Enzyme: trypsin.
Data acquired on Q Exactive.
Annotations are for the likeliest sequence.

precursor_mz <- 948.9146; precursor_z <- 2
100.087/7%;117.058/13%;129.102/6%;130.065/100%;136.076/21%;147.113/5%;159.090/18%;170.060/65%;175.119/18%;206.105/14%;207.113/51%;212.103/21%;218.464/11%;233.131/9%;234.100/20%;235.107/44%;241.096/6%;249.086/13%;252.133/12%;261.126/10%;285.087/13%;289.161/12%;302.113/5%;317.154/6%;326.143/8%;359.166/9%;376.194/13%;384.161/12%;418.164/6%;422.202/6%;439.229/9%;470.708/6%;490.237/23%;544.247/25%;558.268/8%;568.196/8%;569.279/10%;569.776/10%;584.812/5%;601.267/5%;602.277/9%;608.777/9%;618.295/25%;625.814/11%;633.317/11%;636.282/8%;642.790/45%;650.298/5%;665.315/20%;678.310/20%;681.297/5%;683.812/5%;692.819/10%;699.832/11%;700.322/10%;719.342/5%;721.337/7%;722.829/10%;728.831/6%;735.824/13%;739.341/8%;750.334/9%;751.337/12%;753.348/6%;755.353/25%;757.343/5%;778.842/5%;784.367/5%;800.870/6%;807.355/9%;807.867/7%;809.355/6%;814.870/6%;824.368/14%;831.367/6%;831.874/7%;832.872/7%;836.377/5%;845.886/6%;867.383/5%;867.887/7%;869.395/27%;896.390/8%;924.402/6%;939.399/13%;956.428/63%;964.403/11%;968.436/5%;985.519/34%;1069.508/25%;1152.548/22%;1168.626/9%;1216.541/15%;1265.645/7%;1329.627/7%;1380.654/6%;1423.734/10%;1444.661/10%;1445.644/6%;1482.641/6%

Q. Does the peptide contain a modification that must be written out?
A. Yes. Reportable: dioxidation on W3 and oxidation on M6.

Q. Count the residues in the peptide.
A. Length: 15 residues.

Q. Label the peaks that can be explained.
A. imm Y = 136.076, imm W = 159.090, y1+ = 175.119, a2+ = 207.113, b2+ = 235.107, y2+ = 289.161, y3-NH3+ = 359.166, y3+ = 376.194, y4+ = 490.237, b4+ = 568.196, y5-NH3+ = 601.267, y10++ = 608.777, y5+ = 618.295, y11-CH4SO++ = 633.317, y11++ = 665.315, b5+ = 681.297, y12++ = 722.829, y6+ = 755.353, y13++ = 831.874, y7+ = 869.395, y8-NH3+ = 939.399, y8+ = 956.428, y9+ = 1069.508, y10-CH4SO+ = 1152.548, y10+ = 1216.541, y11+ = 1329.627, y12-CH4SO+ = 1380.654, y12+ = 1444.661

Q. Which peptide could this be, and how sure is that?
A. AYW[+31.9898]DIM[+15.9949]ISNHQNSNR, very likely, 90%

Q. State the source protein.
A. Serum amyloid A-4 protein (SAA4, P35542), residues 38 to 52.

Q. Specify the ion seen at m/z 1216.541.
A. m/z 1216.541 is y10+: the last 10 residues (MISNHQNSNR), charge 1+.

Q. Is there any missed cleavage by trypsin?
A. No.

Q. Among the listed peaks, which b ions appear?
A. b2, b4 and b5.